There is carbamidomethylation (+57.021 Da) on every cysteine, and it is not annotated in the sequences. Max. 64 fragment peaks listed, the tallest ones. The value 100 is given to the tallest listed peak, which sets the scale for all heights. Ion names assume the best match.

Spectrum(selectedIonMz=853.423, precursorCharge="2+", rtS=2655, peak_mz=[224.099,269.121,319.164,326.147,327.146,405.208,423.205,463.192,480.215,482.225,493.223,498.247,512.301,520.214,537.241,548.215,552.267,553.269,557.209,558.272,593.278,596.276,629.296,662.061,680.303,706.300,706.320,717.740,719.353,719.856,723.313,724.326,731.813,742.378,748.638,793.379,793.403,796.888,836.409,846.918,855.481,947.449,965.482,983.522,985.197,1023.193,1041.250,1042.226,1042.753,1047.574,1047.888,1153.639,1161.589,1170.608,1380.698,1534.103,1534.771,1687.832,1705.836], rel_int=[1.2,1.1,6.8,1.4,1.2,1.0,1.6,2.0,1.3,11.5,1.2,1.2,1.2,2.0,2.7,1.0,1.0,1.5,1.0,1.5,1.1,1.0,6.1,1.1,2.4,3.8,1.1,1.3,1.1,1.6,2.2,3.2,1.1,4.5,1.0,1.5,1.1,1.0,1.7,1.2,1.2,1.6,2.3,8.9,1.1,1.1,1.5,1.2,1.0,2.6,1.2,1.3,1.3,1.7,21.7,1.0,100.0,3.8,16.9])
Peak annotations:
319.164 → y3 +GDK
482.225 → y4 +Y
629.296 → y5 +F
742.378 → y6 +L
983.522 → y9 +GAI
1380.698 → y13
719.353 → y14^2 +G
1534.771 → y15 +P
269.121 → b3 +GNP
326.147 → b4 +G
423.205 → b5 +P
480.215 → b6 +G
537.241 → b7 +G
723.313 → b8 +W
463.192 → b6-NH3
520.214 → b7-NH3
706.300 → b8-NH3
947.449 → b11-NH3
1705.836 → p
719.856 → y14^2+i
First choice: GNPGPGGWGAILFYGDK, 99%
Chemical formula: C80H112N20O22 | Calculated mass: 1704.8260 Da | Bond coverage: 11 of 16 | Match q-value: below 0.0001 | Protein match: Ribonuclease H (rnhA, B8H4W7) | Protein positions: 15-31 | Protein's organism: Caulobacter vibrioides | Measured neutral mass: 1704.831 Da

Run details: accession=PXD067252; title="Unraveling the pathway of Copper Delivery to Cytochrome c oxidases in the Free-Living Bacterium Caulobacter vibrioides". The sample analysed here came from Caulobacter vibrioides NA1000. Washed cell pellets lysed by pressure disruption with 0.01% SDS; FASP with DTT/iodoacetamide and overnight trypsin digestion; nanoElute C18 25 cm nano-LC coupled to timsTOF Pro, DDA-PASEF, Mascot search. Experimental condition: strain: NA1000; material: whole cells. The proteins had been digested by trypsin. Note that the instrument was timsTOF Pro.